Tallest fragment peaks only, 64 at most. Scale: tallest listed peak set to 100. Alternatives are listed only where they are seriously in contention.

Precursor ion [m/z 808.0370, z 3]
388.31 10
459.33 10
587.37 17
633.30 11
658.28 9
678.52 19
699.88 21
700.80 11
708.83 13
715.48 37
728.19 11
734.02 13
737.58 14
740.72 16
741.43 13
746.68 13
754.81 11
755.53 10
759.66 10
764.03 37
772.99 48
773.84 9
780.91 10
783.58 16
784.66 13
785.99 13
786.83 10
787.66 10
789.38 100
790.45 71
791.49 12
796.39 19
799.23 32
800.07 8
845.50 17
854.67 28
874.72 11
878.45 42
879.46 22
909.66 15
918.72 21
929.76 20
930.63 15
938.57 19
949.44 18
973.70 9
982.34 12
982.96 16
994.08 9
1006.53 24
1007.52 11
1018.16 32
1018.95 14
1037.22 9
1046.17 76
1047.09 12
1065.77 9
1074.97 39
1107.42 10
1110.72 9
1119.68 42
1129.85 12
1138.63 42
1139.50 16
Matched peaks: 388.31 [y3 +LQK] | 459.33 [y4 +A] | 587.37 [y5 +Q] | 715.48 [y6 +Q] | 878.45 [y7 +Y] | 949.44 [y8 +A] | 1006.53 [y9 +G] | 938.57 [y17^2] | 1046.17 [y19^2 +SQ] | 1119.68 [y20^2 +M[Oxidation]] | 708.83 [b13^2] | 737.58 [b14^2 +G] | 772.99 [b15^2 +A] | 982.34 [b18^2 +YQQ] | 1018.16 [b19^2 +A] | 1074.97 [b20^2 +L] | 1138.63 [b21^2 +Q] | 764.03 [b15-H2O^2] | 845.50 [b16-H2O^2] | 658.28 [b12^2 or b6-NH3] | 879.46 [y7+i] | 1007.52 [y9+i]
Possible sequences:
1. ALM[Oxidation]SQQN[Deamidated]GHSDETGAYQQALQK (confidence 0.85)
Precursor mass error: +1.0 ppm; Share of listed intensity explained: 45%; From protein: Mitochondrial import receptor subunit TOM70 (CGI_10009693, K1R9P5); Location: 252-273; Observed mass: 2421.089 Da

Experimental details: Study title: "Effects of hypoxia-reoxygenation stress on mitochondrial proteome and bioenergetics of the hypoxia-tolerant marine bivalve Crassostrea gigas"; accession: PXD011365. The sample was prepared from Magallana gigas. Sample details: material: gill mitochondria; extract: phosphoprotein-enriched mitochondrial proteins. Proteins were cut into peptides with trypsin. MS2 resolution: low (0.5 m/z tolerance).